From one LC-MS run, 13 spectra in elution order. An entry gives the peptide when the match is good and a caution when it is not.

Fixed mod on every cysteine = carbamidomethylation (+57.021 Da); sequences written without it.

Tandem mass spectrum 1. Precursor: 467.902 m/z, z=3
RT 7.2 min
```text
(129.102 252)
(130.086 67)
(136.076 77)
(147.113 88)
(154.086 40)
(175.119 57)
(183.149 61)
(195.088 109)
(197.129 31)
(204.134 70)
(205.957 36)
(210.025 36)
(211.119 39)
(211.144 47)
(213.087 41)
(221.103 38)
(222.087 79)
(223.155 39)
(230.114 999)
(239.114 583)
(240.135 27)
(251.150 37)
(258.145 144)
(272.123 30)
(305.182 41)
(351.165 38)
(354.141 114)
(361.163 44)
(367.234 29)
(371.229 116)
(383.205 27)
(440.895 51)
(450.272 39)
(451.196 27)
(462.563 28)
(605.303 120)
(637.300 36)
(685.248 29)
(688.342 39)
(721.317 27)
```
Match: KGDVLHM(ox)HYTGK
Estimated probability: 0.90
Bond coverage: 5 of 11
Ion assignments: y1 147.113, y2 204.134, y3 305.182, y5 605.303, y11^2 637.300, y1-H2O 129.102, y1-NH3 130.086, y6-CH4SO 688.342, imm. Y 136.076

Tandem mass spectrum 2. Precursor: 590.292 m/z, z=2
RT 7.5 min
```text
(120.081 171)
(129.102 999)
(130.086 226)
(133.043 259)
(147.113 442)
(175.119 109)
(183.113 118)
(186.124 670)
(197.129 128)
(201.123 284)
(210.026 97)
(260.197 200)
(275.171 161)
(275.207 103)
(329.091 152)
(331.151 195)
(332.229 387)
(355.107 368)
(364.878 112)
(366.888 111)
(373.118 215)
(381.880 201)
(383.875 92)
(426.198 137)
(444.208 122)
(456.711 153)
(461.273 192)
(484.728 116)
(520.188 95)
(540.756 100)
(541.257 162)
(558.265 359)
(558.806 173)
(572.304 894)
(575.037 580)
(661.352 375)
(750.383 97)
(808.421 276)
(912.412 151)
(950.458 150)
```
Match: VPAPCHYAHK
Estimated probability: 0.90
Bond coverage: 4 of 9
Ion assignments: y1 147.113, y7 912.412, y7^2 456.711, y9^2 540.756, b2 197.129, y1-H2O 129.102, y1-NH3 130.086, imm. C(cam) 133.043

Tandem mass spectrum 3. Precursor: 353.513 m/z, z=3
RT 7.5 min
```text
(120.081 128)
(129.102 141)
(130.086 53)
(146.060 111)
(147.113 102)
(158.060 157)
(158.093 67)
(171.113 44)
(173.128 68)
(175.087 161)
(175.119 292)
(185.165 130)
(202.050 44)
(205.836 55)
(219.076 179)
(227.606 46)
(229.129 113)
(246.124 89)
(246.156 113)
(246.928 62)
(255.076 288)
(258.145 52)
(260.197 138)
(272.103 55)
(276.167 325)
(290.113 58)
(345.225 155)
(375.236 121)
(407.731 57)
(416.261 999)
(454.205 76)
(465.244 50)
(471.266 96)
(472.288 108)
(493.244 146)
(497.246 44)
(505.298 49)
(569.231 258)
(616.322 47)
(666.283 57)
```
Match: EDARDPVTR
Estimated probability: 0.99
Bond coverage: 6 of 8
Ion assignments: y1 175.119, y2 276.167, y3 375.236, y4 472.288, y7^2 407.731, y8^2 465.244, y1-NH3 158.093, b4-H2O 454.205, b4-H2O^2 227.606, b5-H2O 569.231, b6-H2O 666.283

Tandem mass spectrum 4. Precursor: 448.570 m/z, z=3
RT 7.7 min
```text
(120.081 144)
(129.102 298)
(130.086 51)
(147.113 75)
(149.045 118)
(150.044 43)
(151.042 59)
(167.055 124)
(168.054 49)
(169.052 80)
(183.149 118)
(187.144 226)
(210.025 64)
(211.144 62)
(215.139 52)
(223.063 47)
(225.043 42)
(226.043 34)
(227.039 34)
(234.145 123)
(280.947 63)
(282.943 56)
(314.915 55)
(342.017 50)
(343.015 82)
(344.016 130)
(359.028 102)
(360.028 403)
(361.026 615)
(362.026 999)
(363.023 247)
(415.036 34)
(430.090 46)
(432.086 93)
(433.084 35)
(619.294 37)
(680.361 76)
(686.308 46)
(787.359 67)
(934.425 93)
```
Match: KAPIFTSEHGEK
Estimated probability: 0.90
Bond coverage: 4 of 11
Ion assignments: y1 147.113, y6 686.308, y7 787.359, y8 934.425, y1-H2O 129.102, y1-NH3 130.086, imm. F 120.081

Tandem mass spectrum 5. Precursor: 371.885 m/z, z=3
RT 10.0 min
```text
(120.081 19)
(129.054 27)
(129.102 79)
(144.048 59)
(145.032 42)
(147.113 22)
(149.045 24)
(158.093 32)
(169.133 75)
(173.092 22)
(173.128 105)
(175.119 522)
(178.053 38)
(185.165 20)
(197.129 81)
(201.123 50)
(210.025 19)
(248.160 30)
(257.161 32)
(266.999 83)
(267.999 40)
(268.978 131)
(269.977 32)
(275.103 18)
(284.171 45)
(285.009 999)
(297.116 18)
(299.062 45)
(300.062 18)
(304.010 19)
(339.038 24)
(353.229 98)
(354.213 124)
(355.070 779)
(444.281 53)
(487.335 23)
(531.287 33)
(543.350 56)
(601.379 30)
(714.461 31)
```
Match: AQAELNALKR
Estimated probability: 0.90
Bond coverage: 4 of 9
Ion assignments: y1 175.119, y4 487.335, y5 601.379, y6 714.461, y1-NH3 158.093

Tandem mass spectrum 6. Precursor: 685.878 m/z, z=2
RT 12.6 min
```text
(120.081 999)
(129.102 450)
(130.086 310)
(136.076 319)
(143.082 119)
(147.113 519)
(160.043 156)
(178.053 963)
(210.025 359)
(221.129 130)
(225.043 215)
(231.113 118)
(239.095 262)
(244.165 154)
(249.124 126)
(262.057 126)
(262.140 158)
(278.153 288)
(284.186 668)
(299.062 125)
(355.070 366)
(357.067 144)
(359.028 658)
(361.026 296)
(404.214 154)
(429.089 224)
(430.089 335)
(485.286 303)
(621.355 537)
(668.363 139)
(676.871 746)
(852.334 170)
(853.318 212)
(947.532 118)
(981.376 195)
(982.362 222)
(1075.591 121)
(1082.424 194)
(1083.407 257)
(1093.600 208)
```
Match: EPLIRPTASQMK
Estimated probability: 0.90
Bond coverage: 3 of 11
Ion assignments: y1 147.113, y2 278.153, y11^2 621.355, b10 1093.600, y1-H2O 129.102, y1-NH3 130.086, b9-H2O 947.532, b10-H2O 1075.591, precursor-H2O^2 676.871

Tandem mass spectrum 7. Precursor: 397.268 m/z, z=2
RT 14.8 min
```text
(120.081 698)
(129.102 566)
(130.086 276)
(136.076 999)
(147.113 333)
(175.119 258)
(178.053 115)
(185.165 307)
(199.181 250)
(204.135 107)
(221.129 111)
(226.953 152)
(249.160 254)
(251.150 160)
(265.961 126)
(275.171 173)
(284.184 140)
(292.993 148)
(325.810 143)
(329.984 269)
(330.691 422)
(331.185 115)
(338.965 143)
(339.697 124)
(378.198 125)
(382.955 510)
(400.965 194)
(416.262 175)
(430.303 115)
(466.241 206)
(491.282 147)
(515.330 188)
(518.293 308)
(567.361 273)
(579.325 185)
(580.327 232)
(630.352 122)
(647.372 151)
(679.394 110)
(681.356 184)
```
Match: ILHLLGK
Estimated probability: 0.75
Ion assignments: y1 147.113, y2 204.135, y4 430.303, y5 567.361, y5^2 284.184, y1-H2O 129.102, y1-NH3 130.086, a2 199.181

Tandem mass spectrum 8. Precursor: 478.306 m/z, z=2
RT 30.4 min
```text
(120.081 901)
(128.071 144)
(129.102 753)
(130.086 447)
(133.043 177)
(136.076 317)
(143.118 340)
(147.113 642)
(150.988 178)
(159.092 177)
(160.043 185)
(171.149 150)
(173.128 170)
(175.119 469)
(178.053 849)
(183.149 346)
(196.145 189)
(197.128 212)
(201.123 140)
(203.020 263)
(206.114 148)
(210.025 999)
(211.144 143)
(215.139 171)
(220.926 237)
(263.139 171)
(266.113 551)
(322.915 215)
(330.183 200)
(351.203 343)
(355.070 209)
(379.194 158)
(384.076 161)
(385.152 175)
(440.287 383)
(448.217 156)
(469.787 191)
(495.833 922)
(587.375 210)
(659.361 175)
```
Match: no reliable match

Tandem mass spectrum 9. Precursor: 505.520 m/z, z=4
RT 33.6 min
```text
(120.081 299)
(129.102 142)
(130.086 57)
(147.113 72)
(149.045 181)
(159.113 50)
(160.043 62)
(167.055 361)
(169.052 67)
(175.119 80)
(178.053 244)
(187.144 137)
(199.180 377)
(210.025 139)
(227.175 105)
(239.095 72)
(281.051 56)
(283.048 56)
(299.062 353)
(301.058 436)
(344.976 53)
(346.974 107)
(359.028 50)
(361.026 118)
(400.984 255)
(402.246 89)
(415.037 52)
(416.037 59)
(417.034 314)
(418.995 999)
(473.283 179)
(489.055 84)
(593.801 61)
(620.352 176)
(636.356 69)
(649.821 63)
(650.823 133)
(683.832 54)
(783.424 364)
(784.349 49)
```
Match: ADIIHGSLHQNNVFALNR
Estimated probability: 0.90
Bond coverage: 6 of 17
Ion assignments: y1 175.119, y3 402.246, y4 473.283, y5 620.352, b11^2 593.801, b12^2 650.823, imm. F 120.081

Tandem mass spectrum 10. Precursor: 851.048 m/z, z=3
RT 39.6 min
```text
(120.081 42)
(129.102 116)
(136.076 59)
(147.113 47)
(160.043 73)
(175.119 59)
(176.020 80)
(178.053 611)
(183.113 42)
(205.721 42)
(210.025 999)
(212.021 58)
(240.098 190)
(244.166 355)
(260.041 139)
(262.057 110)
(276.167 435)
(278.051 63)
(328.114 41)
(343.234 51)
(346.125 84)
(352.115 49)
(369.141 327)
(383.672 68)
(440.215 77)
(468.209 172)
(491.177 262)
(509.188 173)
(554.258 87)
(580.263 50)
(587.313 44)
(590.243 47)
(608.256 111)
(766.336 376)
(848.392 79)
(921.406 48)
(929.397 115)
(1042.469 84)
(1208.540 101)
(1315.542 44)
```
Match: (pyro)-QQEVLENHFKEEQYPDYDTR
Estimated probability: 0.99
Bond coverage: 10 of 19
Ion assignments: y1 175.119, y2 276.167, y4 554.258, y6 766.336, y6^2 383.672, y7 929.397, y10 1315.542, y14^2 921.406, y16^2 1042.469, b2 240.098, b3 369.141, b4 468.209, b3-NH3 352.115, a4 440.215, int PDYD 491.177, imm. F 120.081, imm. Y 136.076

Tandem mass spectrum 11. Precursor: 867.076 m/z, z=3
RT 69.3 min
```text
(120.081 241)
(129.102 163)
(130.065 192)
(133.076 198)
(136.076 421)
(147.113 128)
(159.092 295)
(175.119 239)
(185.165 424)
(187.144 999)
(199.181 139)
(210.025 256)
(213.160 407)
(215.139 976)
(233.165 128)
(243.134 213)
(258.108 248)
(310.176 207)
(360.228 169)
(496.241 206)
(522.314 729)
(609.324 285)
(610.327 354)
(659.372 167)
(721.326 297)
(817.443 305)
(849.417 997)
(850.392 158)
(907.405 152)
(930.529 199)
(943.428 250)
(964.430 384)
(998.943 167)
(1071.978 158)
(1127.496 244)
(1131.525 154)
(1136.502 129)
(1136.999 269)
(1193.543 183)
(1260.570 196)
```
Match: TLIEEQWEDFCSMLGTHPHLR
Estimated probability: 0.99
Bond coverage: 10 of 20
Ion assignments: y1 175.119, y4 522.314, y5 659.372, y7 817.443, y8 930.529, y14^2 850.392, y15^2 943.428, y17^2 1071.978, y18^2 1136.502, b2 215.139, y16-NH3^2 998.943, b9-NH3 1127.496, a2 187.144, int IE 243.134, int EQ 258.108, imm. F 120.081, imm. W 159.092, y18^2 isotope 1136.999

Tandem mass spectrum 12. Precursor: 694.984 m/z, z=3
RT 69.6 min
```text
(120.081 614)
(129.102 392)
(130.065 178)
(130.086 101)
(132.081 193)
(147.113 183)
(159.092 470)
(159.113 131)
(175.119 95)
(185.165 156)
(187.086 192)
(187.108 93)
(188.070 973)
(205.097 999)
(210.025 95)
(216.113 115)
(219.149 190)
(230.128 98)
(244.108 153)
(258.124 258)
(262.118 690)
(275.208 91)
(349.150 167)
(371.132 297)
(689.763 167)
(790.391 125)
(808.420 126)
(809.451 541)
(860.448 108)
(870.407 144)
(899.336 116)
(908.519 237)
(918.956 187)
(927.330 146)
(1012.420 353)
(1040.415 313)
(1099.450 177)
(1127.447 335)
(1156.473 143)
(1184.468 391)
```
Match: AWLQAQGGWDGFCHFFR
Estimated probability: 0.60
Ion assignments: y1 175.119, b2 258.124, a2 230.128, imm. F 120.081, imm. W 159.092

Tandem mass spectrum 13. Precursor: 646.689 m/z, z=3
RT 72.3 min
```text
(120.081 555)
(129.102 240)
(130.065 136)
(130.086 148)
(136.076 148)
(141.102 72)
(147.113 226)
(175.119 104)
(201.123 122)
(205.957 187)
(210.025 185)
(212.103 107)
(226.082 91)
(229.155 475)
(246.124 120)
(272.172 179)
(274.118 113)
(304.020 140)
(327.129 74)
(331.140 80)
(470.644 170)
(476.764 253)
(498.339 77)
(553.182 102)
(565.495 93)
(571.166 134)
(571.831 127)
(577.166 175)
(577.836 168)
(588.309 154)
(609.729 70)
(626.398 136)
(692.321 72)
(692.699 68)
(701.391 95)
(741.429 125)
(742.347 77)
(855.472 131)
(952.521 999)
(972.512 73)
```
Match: SWGVATASLIPNDQLLPR
Estimated probability: 0.99
Bond coverage: 9 of 17
Ion assignments: y1 175.119, y2 272.172, y4 498.339, y5 626.398, y6 741.429, y7 855.472, y8 952.521, y8^2 476.764, b2 274.118, b3 331.140, b8-H2O 742.347, a2 246.124, int PND 327.129

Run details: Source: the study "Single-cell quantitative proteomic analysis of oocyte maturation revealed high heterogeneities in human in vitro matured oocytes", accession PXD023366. The sample analysed here came from Homo sapiens. Sample details: material: oocyte (single cell); time: metaphase II; treatment: in vitro maturation. Digestion protease: trypsin. Recorded with HCD fragmentation (instrument: Q Exactive HF).